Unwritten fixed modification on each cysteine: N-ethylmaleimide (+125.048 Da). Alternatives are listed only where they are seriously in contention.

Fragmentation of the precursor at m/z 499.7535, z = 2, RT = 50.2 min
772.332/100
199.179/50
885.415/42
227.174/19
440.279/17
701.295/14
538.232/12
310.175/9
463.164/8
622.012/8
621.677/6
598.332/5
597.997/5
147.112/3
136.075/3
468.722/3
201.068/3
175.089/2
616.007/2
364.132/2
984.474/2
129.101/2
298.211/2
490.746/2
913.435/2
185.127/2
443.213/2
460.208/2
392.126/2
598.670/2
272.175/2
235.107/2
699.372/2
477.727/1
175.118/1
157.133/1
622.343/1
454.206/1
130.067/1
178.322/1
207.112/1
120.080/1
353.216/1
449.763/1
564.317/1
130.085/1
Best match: ILAYCYK
Probability: 99%
Alternative assignments: none close
PTMs: only the fixed ones; Formula: C48H71N9O12S; Share of listed intensity explained: 79%; Cleavages seen: 6 of 6; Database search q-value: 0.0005
Fragment ions: 147.112 is y1 +K, 310.175 is y2 +Y, 538.232 is y3 +C, 701.295 is y4 +Y, 772.332 is y5 +A, 885.415 is y6 +L, 443.213 is y6^2, 227.174 is b2 +IL, 298.211 is b3 +A, 129.101 is y1-18, 130.085 is y1-17, 199.179 is a2, 490.746 is parent-18^2, 157.133 is internal LA-28, 185.127 is internal LA, 207.112 is internal AY-28, 235.107 is internal AY, 364.132 is internal YC-28, 392.126 is internal YC, 463.164 is internal AYC, 136.075 is imm. Y

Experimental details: Species listed for the study: Yarrowia lipolytica and Rhodotorula toruloides. Peptides were generated by digestion with trypsin. Fragmentation was carried out by HCD.